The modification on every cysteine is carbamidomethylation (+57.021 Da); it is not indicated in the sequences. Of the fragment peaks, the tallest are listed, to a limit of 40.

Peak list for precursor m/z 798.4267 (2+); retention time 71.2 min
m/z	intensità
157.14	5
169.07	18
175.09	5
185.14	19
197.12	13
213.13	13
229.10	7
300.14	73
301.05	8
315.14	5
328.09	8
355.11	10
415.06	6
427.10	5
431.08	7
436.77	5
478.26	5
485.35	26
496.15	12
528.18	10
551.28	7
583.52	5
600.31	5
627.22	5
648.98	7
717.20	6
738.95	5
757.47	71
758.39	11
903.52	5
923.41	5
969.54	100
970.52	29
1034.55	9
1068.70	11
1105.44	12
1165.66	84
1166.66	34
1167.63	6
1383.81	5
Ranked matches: {"ALDMPVPDPASITLR": "99%"}
Elemental formula: C70H118N18O22S; Calculated monoisotopic mass: 1594.8389 Da; Error: -0.0 ppm; Share of listed intensity explained: 73%; Bond coverage: 8 of 14; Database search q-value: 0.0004; Residues whose order the peaks leave open: A1-L2, P9-L14
Interpreted peaks: y9+ (969.54), y11+ (1165.66), b3+ (300.14), y7+ (757.47), y11+ M+1 (1166.66), y9+ M+1 (970.52), y4-NH3+ or y9++ (485.35), b2+ (185.14), y7+ M+1 (758.39), y10+ (1068.70), b5+ (528.18), b4+ (431.08), y12++ (648.98), b6+ (627.22), y1+ (175.09), y11++ (583.52), y8++ (436.77)

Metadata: The protein sample was treated with trypsin for digestion. The instrument in this experiment was Orbitrap Fusion; ions were fragmented by HCD. Fragment m/z values are accurate only to about 0.5.